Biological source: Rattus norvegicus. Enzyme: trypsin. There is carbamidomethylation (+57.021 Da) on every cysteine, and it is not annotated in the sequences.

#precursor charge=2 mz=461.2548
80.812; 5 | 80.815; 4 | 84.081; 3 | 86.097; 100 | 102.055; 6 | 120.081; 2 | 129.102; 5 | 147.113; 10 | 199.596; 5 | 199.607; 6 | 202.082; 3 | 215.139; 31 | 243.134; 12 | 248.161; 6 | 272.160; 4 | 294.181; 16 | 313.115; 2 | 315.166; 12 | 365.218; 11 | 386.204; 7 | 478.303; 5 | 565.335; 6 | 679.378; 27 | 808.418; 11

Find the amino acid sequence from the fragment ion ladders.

The precursor at m/z 461.2548, charge 2+, has a neutral mass of 920.495 Da.

y-ion ladder, read starting at the C-terminus, from H2O plus a proton (19.018):
y1 147.113: +128.095 = K
y2 294.181: +147.068 = F
y3 365.218: +71.037 = A
y4 478.303: +113.085 = L/I
y5 565.335: +87.032 = S
y6 679.378: +114.043 = N
y7 808.418: +129.040 = E
Remainder from the last y ion to MH+: 113.08 = L/I

The sequence assigned to this spectrum is LENSLAFK, and its computed mass is 920.497 Da. These steps cannot tell L from I.

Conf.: 0.99
Matched peaks: y1 +K 147.113 | y2 +F 294.181 | y3 +A 365.218 | y4 +L 478.303 | y5 +S 565.335 | y6 +N 679.378 | y7 +E 808.418 | b2 +LE 243.134 | y1-18 129.102 | a2 215.139 | internal-NS 202.082 | internal-SLA 272.160 | internal-NSL 315.166 | internal-NSLA 386.204 | Imm-K-17 84.081 | Imm-L/I 86.097 | Imm-E 102.055 | Imm-F 120.081